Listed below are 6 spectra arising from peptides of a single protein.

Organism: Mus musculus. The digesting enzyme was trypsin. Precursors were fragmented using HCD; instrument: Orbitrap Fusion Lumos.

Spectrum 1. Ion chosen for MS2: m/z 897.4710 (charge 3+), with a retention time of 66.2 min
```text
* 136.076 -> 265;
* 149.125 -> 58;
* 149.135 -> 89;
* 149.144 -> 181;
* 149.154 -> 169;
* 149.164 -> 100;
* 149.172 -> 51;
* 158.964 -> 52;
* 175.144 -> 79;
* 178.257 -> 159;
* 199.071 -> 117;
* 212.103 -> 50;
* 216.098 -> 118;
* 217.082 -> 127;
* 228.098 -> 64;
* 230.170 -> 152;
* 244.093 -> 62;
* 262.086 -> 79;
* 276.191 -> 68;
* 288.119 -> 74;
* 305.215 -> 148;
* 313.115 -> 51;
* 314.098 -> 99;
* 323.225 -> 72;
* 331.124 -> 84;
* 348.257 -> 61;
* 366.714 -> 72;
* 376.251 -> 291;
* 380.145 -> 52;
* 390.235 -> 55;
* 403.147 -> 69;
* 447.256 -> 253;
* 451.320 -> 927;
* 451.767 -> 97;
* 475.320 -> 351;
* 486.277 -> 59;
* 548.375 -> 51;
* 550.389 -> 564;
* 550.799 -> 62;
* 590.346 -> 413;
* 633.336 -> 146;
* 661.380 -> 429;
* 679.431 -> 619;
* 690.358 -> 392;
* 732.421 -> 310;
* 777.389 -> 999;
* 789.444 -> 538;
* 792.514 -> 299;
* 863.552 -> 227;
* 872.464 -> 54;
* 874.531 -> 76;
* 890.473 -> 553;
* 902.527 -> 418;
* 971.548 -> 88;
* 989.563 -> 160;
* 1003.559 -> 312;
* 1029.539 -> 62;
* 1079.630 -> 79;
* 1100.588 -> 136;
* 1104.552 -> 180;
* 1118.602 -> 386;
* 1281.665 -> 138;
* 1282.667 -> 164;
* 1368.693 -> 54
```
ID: [+304.2071]-AVN[+0.9840]AAGLSEYSQDSEAIEVK[+304.2071]
Reliability: very strong, 99%
Ion assignments:
451.320,y1
679.431,y3
550.389,y2
789.444,b6
661.380,b4
902.527,b7
590.346,b3
1118.602,b9
475.320,b2
732.421,b5
792.514,y4
376.251,b1
136.076,imm(Y)
863.552,y5
1282.667,b10+i
989.563,b8
305.215,cleaved tag
1281.665,b10
1100.588,b9-18
217.082,int SE
216.098,int SQ
199.071,int SE-18
971.548,b8-18
331.124,int SQD
1079.630,y7
874.531,a7
288.119,int SEA
403.147,int DSEA
244.093,int QD
348.257,a1
1368.693,b11
380.145,int SEY
313.115,int SQD-18

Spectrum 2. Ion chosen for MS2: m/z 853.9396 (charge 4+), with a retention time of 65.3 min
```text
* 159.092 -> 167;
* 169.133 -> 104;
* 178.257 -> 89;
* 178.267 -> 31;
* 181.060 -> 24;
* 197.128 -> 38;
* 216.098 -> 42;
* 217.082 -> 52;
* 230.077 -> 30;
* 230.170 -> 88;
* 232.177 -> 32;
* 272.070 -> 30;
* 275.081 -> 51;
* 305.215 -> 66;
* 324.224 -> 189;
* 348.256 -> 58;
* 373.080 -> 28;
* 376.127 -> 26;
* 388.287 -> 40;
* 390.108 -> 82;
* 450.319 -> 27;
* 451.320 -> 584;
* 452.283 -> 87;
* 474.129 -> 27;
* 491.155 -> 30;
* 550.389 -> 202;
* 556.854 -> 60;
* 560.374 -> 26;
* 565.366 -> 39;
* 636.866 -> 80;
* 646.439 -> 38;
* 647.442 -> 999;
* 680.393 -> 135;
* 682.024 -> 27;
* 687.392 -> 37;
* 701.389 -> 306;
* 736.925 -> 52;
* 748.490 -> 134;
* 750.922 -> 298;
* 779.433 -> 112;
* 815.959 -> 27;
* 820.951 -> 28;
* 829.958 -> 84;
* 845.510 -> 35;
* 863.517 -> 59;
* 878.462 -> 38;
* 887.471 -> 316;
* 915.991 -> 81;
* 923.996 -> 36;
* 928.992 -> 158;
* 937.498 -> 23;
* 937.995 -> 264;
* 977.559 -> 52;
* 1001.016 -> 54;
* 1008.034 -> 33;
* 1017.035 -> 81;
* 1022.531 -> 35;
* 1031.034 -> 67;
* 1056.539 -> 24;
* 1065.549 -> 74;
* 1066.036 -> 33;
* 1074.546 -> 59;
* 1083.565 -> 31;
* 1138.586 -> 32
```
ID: [+304.2071]-FIDK[+304.2071]C[+57.0215]EVGTDTWSQC[+57.0215]NDTPVK[+304.2071]
Reliability: very strong, 99%
Ion assignments:
647.442,y3
451.320,y1
887.471,b10^2
701.389,b6^2
750.922,b7^2
937.995,b11^2
550.389,y2
324.224,y3^2
159.092,imm(W)
928.992,b11-18^2
680.393,b3
748.490,y4
779.433,b8^2
169.133,int PV-28
452.283,b1
829.958,b9^2
390.108,int C[+57.0215]ND
636.866,b5^2
1065.549,b13-18^2
1031.034,b12^2
305.215,cleaved tag
556.854,b4^2
863.517,y5
1074.546,b13^2
217.082,int TD
977.559,y6
275.081,int C[+57.0215]N
216.098,int SQ
565.366,b2
197.128,int PV
878.462,b10-18^2
845.510,y5-18
1066.036,b13-17^2
1138.586,b14^2
230.077,int ND
491.155,int C[+57.0215]NDT
820.951,b9-18^2
376.127,int SQC[+57.0215]

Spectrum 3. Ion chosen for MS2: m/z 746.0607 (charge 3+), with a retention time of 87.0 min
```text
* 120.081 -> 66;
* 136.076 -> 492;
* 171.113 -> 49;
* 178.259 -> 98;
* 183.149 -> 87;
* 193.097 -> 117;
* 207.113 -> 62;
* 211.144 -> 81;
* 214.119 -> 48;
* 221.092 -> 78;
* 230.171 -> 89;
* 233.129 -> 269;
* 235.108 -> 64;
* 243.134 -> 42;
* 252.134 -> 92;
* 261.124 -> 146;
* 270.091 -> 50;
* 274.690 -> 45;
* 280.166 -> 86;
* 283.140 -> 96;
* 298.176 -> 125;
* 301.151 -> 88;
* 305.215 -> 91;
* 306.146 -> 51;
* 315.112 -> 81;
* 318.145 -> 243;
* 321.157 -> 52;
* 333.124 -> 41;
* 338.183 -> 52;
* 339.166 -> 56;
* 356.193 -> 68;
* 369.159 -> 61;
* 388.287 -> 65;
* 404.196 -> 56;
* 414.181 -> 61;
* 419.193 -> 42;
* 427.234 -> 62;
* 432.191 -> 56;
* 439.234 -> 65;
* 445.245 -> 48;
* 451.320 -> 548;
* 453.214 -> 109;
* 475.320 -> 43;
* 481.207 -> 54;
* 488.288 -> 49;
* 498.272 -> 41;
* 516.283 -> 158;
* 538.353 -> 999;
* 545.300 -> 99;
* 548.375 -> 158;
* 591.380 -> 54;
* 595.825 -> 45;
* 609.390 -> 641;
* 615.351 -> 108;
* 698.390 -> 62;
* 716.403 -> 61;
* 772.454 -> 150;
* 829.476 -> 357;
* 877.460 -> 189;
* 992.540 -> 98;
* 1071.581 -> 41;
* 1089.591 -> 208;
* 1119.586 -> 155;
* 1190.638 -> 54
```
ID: GGVSMPLSFAVTPYGYASK[+304.2071]
Reliability: very strong, 99%
Ion assignments:
538.353,y2
609.390,y3
451.320,y1
136.076,imm(Y)
829.476,y5
233.129,int PY-28
318.145,int PYG
1089.591,y7
516.283,int PLSFA
772.454,y4
261.124,int PY
298.176,int PLS
193.097,int YG-28
615.351,int PLSFAV
545.300,y7^2
992.540,y6
283.140,b4-18
305.215,cleaved tag
301.151,b4
183.149,int PL-28
280.166,int PLS-18
211.144,int PL
221.092,int YG
120.081,imm(F)
235.108,int SF
207.113,int SF-28
414.181,b5-18
404.196,a5
432.191,b5
481.207,int PYGY
1190.638,y8
591.380,y3-18
306.146,int SFA
171.113,int AV
445.245,int PLSF
214.119,b3
595.825,y8^2
419.193,int TPYG
1071.581,y7-18

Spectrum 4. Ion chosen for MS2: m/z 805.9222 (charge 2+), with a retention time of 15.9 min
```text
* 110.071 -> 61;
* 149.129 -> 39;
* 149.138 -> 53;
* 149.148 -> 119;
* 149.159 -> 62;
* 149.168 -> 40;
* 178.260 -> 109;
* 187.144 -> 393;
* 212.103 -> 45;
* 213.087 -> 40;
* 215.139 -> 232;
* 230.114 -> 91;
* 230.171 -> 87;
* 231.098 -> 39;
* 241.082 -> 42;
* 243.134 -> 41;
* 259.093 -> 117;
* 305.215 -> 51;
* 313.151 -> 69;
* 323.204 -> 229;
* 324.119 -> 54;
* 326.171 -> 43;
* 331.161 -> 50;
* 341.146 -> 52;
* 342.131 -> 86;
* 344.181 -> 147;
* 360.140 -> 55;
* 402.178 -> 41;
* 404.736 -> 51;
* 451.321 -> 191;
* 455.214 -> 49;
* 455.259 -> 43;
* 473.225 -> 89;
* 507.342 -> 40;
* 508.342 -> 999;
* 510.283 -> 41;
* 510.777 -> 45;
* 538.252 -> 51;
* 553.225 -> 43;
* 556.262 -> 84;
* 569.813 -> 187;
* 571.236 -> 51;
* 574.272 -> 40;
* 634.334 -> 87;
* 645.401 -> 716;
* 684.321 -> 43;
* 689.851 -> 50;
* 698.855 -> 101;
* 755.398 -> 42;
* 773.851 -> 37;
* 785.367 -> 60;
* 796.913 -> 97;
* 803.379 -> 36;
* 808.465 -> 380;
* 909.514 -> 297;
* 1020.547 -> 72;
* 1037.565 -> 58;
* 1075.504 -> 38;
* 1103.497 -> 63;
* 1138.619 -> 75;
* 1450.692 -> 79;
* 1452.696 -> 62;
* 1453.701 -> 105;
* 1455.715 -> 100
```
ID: TLEETQTYHGK[+304.2071]
Reliability: very strong, 99%
Ion assignments:
508.342,y2
645.401,y3
187.144,a2
808.465,y4
909.514,y5
215.139,b2
451.321,y1
569.813,y7^2
344.181,b3
259.093,int EE
698.855,y9^2
796.913,parent-18^2
230.114,int TQ
473.225,b4
634.334,y8^2
342.131,int EET-18
556.262,b5-18
1138.619,y7
1020.547,y6-17
313.151,int TQT-18
1103.497,b9
110.071,imm(H)
785.367,b7-18
1037.565,y6
360.140,int EET
305.215,cleaved tag
331.161,int TQT
689.851,y9-18^2
455.214,b4-18
510.777,y6-17^2
212.103,int TQ-18
455.259,y5^2
684.321,b6-18
326.171,b3-18
241.082,int EE-18
755.398,y10^2
510.283,y6-18^2
402.178,int TYH
243.134,int LE
574.272,b5
213.087,int ET-18
231.098,int ET
1075.504,a9
803.379,b7

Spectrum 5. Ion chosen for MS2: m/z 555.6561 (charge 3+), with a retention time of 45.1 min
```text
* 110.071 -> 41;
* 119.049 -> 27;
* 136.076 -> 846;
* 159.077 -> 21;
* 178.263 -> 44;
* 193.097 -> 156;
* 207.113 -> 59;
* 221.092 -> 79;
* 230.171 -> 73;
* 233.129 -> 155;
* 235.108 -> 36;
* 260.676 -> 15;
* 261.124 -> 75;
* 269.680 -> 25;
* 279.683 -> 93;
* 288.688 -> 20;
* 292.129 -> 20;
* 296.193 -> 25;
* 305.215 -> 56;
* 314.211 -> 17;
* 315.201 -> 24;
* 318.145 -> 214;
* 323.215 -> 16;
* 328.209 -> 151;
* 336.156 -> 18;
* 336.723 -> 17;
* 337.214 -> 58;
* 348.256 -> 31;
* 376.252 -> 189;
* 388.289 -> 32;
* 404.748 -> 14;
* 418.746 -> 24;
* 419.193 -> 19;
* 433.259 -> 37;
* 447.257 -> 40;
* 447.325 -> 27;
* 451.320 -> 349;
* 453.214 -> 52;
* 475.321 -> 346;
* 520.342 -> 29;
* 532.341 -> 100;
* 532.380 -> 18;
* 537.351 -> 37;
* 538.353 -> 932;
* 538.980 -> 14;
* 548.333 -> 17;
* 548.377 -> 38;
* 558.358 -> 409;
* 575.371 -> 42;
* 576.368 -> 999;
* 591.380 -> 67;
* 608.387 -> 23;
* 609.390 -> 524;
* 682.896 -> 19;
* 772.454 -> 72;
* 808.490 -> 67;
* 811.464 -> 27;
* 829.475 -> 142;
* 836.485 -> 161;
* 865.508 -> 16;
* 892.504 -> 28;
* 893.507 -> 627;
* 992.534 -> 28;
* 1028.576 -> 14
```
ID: [+304.2071]-AVTPYGYASK[+304.2071]
Reliability: very strong, 99%
Ion assignments:
576.368,b3
538.353,y2
136.076,imm(Y)
893.507,b6
609.390,y3
558.358,b3-18
451.320,y1
475.321,b2
318.145,int PYG
376.252,b1
836.485,b5
193.097,int YG-28
233.129,int PY-28
829.475,y5
221.092,int YG
261.124,int PY
772.454,y4
808.490,a5
591.380,y3-18
207.113,int YA-28
305.215,cleaved tag
548.377,a3
235.108,int YA
348.256,a1
520.342,y2-18
992.534,y6
811.464,y5-18
447.325,a2
296.193,y3-18^2
269.680,y2^2
159.077,int AS
292.129,int GYA
419.193,int TPYG
865.508,a6
260.676,y2-18^2

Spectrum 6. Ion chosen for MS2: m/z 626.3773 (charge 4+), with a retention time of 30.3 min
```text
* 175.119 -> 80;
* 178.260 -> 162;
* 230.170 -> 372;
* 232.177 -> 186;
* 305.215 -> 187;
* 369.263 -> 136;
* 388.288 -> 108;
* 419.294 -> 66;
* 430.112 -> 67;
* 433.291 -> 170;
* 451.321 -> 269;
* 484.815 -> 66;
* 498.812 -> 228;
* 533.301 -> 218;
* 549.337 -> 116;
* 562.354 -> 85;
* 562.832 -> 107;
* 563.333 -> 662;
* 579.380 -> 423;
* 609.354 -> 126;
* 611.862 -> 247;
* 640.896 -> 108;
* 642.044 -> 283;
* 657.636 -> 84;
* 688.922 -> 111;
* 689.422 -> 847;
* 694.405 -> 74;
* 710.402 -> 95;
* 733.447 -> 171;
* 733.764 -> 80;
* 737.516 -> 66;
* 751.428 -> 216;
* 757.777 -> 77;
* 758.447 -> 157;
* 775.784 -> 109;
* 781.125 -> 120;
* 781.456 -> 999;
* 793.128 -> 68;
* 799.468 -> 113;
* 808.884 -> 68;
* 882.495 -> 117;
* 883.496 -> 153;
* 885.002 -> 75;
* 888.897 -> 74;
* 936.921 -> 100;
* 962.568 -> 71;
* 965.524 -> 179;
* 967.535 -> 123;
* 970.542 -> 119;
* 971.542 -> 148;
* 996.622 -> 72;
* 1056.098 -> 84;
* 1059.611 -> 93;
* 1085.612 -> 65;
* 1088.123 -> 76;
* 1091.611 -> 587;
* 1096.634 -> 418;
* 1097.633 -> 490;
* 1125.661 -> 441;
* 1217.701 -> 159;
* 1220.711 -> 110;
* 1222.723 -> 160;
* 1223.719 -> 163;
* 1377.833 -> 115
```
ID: [+304.2071]-K[+304.2071]GAMEPPK[+304.2071]GN[+0.9840]QK[+304.2071]
Reliability: very strong, 99%
Ion assignments:
689.422,y7^2
563.333,b5^2
1125.661,b5
579.380,y2
642.044,b10^3
451.321,y1
611.862,b6^2
498.812,b4^2
751.428,y4
305.215,cleaved tag
433.291,b3^2
1223.719,b6+i
1222.723,b6
883.496,y11^2
369.263,b1^2
1377.833,y7
799.468,int PPK[+304.2071]GN[+0.9840]
640.896,y6^2
562.354,y2-17
694.405,y3
996.622,b4
962.568,b10^2
737.516,b1

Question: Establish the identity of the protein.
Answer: Myomesin-1 (Myom1, Q62234).